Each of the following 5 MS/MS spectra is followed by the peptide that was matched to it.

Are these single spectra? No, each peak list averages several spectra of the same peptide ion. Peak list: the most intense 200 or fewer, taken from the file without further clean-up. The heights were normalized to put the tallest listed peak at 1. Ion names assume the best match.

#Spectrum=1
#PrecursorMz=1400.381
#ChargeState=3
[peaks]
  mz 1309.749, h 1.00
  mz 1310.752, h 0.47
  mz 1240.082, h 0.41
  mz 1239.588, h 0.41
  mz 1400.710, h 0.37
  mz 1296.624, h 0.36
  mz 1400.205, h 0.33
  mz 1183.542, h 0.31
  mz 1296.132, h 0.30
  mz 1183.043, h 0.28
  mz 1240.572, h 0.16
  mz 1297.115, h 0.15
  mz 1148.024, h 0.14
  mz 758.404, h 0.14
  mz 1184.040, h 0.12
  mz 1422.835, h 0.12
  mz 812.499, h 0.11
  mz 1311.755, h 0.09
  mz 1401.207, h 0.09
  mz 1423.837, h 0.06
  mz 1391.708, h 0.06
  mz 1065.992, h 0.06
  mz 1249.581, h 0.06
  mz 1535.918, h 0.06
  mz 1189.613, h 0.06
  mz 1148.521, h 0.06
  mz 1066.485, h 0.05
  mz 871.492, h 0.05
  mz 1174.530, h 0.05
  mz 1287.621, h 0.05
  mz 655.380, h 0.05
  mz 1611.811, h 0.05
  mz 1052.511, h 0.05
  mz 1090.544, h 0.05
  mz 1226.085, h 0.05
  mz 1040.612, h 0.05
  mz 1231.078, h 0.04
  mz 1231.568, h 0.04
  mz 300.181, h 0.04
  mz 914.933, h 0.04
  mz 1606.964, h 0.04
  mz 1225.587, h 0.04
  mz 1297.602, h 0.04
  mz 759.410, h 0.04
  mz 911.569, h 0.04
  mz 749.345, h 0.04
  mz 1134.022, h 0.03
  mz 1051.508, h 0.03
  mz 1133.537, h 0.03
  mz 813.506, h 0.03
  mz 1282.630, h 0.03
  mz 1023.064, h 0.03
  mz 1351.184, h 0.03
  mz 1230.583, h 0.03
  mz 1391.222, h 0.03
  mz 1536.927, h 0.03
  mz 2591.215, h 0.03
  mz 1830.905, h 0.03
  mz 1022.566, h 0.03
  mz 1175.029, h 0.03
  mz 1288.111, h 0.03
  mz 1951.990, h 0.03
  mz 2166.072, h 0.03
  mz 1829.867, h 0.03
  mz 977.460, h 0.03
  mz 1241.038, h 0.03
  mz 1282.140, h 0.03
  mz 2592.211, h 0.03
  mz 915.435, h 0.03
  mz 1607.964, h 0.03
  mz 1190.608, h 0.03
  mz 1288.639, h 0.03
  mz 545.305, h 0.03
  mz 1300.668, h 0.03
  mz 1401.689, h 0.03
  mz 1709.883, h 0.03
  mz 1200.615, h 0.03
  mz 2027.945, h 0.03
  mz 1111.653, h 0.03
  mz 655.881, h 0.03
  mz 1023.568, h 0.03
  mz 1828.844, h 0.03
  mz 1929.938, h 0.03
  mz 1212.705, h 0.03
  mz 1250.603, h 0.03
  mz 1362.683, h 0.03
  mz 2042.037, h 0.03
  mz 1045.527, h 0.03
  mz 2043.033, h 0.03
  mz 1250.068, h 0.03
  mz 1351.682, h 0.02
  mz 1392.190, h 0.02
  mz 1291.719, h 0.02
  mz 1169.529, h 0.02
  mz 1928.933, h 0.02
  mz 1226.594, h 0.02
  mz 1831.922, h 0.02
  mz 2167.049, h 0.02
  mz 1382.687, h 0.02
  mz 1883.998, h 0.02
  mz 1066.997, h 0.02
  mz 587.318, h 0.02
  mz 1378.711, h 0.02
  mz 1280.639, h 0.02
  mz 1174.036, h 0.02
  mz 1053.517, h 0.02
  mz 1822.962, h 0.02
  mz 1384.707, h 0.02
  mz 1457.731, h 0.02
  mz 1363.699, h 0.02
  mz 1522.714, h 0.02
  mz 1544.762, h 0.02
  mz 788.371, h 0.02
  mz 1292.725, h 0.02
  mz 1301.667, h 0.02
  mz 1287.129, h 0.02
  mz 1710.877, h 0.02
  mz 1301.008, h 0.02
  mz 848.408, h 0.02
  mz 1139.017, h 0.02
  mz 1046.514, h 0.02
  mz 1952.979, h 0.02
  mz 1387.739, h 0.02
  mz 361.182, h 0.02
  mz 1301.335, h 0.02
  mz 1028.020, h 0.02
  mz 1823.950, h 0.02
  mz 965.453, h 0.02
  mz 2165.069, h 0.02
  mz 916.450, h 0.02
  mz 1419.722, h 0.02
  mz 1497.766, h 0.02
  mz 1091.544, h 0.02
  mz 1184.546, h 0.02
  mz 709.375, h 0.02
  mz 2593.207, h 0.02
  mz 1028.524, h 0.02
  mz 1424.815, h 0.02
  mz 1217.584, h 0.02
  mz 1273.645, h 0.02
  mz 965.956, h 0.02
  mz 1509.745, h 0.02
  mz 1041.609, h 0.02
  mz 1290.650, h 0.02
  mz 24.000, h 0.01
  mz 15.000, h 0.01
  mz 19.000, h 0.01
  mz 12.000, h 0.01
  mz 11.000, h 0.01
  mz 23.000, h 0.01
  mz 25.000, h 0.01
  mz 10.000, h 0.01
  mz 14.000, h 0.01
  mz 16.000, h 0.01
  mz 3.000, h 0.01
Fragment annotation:
mz,ion
1111.653,y10
788.371,b7
1045.527,b9
1384.707,b12
1828.844,b16
914.933,b16^2
965.453,b17^2
1065.992,b19^2
1183.043,b21^2
1239.588,b22^2
1296.132,b23^2
1544.762,b28^2
848.408,b15-H2O^2
1139.017,b20-NH3^2
1174.036,b21-H2O^2
1174.530,b21-NH3^2
1230.583,b22-H2O^2
1287.129,b23-H2O^2
1287.621,b23-NH3^2
915.435,b16^2 iso1
965.956,b17^2 iso1
1046.514,b9 iso1
1066.485,b19^2 iso1
1066.997,b19^2 iso2
1175.029,b21-NH3^2 iso1
1183.542,b21^2 iso1
1184.040,b21^2 iso2
1184.546,b21^2 iso3
1231.078,b22-H2O^2 iso1
1231.568,b22-H2O^2 iso2
1240.082,b22^2 iso1
1240.572,b22^2 iso2
1288.111,b23-NH3^2 iso1
1296.624,b23^2 iso1
1297.115,b23^2 iso2
1297.602,b23^2 iso3
1829.867,b16 iso1
ID: FAGDLFHTRPLEEEADTSNYALIPTAEVPLTNLVRGEI 90%
Modifications: none; Bond coverage: 10 of 37

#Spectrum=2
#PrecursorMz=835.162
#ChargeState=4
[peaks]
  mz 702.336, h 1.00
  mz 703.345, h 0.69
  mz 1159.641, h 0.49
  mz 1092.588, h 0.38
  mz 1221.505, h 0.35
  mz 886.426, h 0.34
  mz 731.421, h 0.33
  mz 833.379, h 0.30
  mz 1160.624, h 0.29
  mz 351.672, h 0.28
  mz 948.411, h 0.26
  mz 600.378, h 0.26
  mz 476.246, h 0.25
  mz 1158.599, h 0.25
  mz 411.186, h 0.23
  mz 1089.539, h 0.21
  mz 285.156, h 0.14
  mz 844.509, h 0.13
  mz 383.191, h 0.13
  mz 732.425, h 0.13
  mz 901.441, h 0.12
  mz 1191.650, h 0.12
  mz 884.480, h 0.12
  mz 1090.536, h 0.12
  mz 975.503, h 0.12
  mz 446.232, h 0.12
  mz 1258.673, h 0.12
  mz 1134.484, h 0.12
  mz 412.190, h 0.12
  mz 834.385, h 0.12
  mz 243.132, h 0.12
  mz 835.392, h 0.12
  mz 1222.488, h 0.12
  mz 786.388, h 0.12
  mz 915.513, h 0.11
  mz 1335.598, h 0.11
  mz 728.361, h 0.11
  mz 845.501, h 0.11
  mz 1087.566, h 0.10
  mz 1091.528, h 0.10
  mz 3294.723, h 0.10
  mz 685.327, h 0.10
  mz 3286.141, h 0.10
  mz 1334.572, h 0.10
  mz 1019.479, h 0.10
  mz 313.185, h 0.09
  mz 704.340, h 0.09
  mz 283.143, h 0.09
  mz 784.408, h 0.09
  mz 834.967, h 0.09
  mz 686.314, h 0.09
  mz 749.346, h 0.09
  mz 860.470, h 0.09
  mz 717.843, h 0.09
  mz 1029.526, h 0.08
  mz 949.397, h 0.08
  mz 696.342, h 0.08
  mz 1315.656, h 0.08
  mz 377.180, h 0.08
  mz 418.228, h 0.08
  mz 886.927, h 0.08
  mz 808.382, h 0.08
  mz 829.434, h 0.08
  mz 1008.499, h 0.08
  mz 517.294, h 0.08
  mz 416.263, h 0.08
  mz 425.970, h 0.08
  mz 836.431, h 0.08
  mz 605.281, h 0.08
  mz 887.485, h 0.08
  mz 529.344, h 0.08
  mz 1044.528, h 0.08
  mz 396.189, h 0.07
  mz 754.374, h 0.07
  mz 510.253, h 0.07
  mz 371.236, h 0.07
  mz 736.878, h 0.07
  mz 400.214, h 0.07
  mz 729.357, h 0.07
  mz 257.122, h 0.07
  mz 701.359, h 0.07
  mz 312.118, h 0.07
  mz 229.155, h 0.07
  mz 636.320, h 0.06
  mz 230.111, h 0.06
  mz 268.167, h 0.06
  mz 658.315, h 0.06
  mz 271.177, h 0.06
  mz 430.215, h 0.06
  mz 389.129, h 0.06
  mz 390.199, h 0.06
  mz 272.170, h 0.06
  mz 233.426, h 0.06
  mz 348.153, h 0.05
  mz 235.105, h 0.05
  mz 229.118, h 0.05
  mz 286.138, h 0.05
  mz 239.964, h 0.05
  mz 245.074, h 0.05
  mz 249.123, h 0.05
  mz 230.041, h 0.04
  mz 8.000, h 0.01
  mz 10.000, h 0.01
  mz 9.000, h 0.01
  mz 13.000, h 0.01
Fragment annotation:
mz,ion
377.180,y3
476.246,y4
605.281,y5
702.336,y6
351.672,y6^2
833.379,y7
948.411,y8
1019.479,y9
1134.484,y10
1221.505,y11
1334.572,y12
887.485,b9
230.111,y4-NH3^2
685.327,b7-H2O
686.314,b7-NH3
257.122,internal ANA
313.185,internal ALQ
389.129,internal SDAD
703.345,y6 iso1
704.340,y6 iso2
834.385,y7 iso1
835.392,y7 iso2
1222.488,y11 iso1
ID: FGEANAILAGDALQTLAFSILSDADMPEVSDR 90%
Modifications: none; Bond coverage: 11 of 31

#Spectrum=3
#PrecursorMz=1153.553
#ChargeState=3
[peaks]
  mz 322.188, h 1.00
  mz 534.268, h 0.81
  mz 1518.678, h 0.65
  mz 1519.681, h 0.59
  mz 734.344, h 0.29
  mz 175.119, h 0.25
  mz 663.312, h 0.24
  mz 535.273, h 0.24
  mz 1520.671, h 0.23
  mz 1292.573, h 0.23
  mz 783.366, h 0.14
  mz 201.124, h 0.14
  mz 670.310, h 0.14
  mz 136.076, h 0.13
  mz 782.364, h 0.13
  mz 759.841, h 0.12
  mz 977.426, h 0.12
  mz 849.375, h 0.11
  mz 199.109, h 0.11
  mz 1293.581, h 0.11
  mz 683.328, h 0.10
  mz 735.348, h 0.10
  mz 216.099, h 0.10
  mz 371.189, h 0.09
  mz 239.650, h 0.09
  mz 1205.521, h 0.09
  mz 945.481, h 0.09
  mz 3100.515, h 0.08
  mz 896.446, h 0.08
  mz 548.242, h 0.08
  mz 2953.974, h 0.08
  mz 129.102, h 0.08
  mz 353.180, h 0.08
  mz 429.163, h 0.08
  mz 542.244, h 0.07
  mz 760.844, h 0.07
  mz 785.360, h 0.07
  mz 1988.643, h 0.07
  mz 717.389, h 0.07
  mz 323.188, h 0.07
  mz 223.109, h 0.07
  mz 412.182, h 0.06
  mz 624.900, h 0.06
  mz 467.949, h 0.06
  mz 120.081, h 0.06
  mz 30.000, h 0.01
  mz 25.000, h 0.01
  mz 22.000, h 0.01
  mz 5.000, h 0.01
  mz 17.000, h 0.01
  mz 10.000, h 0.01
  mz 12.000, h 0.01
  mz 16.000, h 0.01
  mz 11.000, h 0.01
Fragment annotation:
mz,ion
175.119,y1
322.188,y2
534.268,y4
663.312,y5
734.344,y6
849.375,y7
977.426,y8
1292.573,y11
1518.678,y13
759.841,y13^2
371.189,b4
353.180,b4-H2O
782.364,b9-H2O
201.124,a2
429.163,internal PESD
542.244,internal PESDL
670.310,internal PESDLQ
120.081,imm. F
323.188,y2 iso1
535.273,y4 iso1
735.348,y6 iso1
1293.581,y11 iso1
1519.681,y13 iso1
1520.671,y13 iso2
ID: EVAAEGGSVLLLSGGDIN(deam)TGVPESDLQDAEPDFR 90%
Modifications: deamidation on N18; Bond coverage: 10 of 33

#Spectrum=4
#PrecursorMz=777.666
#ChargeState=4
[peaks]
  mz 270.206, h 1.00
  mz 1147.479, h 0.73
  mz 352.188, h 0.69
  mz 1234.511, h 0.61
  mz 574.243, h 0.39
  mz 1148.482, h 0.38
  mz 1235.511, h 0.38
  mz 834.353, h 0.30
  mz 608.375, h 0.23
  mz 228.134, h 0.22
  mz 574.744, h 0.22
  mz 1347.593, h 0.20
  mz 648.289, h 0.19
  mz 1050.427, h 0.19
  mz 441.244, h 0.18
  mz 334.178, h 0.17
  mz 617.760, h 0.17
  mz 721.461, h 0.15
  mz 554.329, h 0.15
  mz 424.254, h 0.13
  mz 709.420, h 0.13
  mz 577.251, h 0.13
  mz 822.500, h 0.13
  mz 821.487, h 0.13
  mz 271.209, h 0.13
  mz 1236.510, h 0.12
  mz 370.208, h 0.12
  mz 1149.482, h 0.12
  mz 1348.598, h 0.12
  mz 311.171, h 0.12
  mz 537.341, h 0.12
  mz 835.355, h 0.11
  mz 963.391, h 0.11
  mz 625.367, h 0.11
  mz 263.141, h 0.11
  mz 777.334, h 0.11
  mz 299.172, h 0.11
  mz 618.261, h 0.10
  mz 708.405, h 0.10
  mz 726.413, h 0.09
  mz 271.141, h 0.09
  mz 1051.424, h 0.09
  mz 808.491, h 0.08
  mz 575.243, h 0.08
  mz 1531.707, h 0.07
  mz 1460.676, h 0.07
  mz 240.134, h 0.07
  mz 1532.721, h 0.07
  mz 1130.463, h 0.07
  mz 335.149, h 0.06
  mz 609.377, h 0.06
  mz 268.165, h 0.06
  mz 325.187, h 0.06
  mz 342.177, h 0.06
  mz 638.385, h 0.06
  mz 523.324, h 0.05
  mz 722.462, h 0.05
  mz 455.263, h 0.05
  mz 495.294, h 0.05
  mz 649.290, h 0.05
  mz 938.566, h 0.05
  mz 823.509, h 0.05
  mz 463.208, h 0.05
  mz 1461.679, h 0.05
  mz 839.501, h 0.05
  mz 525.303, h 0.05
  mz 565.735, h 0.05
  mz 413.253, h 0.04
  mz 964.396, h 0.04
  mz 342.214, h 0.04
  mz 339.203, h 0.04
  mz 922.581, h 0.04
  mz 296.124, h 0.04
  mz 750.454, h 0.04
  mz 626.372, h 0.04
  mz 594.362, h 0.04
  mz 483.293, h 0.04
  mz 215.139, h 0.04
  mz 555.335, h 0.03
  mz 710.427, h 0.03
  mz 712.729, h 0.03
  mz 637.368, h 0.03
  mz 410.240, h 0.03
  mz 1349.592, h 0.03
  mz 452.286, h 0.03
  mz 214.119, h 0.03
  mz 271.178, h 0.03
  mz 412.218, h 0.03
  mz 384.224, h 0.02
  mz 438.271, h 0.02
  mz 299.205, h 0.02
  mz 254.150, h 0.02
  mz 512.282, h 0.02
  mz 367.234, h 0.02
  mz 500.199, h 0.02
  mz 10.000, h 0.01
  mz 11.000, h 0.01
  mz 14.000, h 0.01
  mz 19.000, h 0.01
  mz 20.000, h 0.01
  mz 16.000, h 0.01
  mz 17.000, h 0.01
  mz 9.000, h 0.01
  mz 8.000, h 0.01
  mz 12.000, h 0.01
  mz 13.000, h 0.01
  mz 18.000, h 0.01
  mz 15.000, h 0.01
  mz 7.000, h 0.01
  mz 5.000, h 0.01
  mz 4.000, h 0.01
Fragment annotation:
mz,ion
335.149,y2
463.208,y3
228.134,b3
299.172,b4
370.208,b5
441.244,b6
554.329,b7
625.367,b8
726.413,b9
839.501,b10
938.566,b11
1130.463,y10-H2O
565.735,y10-H2O^2
708.405,b9-H2O
821.487,b10-H2O
271.178,a4
342.214,a5
413.253,a6
214.119,internal AAA
240.134,internal PAA
311.171,internal PAAA
424.254,internal PAAAL
500.199,internal PSEGE
537.341,internal PAAALL
555.335,b7 iso1
626.372,b8 iso1
822.500,b10-H2O iso1
823.509,b10-H2O iso2
ID: GAVAAALATLVTPAAALLALISPSEGEAN(deam)QC(cam)R 90%
Modifications: deamidation on N29 and carbamidomethylation on C31; Bond coverage: 11 of 31

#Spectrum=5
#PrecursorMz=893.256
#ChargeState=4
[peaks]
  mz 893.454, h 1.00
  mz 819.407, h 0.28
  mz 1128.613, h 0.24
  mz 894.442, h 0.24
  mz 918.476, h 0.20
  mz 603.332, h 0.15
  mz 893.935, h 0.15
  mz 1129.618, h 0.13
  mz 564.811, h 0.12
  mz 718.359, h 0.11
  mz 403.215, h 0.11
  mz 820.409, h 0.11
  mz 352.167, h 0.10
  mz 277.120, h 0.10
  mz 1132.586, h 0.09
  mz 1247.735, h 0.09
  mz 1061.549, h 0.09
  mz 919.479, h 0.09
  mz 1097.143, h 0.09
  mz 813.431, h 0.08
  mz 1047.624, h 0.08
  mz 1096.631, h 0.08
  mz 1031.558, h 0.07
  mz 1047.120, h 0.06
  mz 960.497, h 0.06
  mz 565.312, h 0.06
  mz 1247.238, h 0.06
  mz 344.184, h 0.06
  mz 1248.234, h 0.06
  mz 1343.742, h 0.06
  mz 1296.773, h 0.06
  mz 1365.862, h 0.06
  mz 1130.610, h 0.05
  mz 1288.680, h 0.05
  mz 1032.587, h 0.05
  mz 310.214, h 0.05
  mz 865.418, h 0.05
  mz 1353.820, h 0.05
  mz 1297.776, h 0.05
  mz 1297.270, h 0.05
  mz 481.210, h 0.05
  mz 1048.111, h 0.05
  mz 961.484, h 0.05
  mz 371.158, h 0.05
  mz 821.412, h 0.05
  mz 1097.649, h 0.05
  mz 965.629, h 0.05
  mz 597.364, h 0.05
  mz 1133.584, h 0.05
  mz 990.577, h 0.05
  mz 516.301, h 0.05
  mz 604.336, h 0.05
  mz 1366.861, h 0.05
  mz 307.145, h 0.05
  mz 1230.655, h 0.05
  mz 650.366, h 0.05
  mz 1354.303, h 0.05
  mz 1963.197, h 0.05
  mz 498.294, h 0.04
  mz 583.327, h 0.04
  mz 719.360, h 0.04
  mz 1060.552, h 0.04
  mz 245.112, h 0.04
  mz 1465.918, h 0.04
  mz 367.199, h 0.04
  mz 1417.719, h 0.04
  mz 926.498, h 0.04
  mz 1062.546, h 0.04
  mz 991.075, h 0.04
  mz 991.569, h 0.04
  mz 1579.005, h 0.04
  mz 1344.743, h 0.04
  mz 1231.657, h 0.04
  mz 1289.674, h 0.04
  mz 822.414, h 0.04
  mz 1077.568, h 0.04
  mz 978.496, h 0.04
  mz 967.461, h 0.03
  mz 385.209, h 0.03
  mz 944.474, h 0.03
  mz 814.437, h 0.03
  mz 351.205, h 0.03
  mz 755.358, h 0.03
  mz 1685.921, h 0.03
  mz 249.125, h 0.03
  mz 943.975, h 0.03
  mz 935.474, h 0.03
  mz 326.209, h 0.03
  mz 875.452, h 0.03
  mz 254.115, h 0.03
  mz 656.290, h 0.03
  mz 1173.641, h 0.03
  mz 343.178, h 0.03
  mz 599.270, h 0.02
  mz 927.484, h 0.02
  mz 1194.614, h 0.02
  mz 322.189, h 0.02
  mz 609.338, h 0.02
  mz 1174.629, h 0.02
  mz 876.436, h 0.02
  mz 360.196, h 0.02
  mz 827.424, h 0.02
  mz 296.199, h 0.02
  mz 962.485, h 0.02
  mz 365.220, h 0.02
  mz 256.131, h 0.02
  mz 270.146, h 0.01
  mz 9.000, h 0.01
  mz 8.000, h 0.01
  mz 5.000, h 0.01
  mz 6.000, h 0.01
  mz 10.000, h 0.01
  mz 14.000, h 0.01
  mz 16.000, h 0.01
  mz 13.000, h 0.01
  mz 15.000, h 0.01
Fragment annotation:
mz,ion
403.215,y3
516.301,y4
603.332,y5
718.359,y6
819.407,y7
918.476,y8
1031.558,y9
1128.613,y10
564.811,y10^2
990.577,y18^2
1047.120,y19^2
1247.238,y23^2
1296.773,y24^2
352.167,b3
481.210,b4
865.418,b8
978.496,b9
1077.568,b10
385.209,y3-H2O
498.294,y4-H2O
960.497,b9-H2O
249.125,internal FE-CO
256.131,internal PTG
277.120,internal FE
310.214,internal PLV
597.364,internal PSSILV
565.312,y10^2 iso1
604.336,y5 iso1
719.360,y6 iso1
820.409,y7 iso1
821.412,y7 iso2
822.414,y7 iso3
919.479,y8 iso1
961.484,b9-H2O iso1
962.485,b9-H2O iso2
991.075,y18^2 iso1
991.569,y18^2 iso2
1047.624,y19^2 iso1
1048.111,y19^2 iso2
1129.618,y10 iso1
1130.610,y10 iso2
1247.735,y23^2 iso1
1248.234,y23^2 iso2
1297.270,y24^2 iso1
1297.776,y24^2 iso2
ID: GFFEPSSILVSTLVLTLRPTGLLPLVTDSLPMR 99%
Modifications: none; Bond coverage: 15 of 32

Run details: Species: Escherichia coli. Fragmentation by HCD.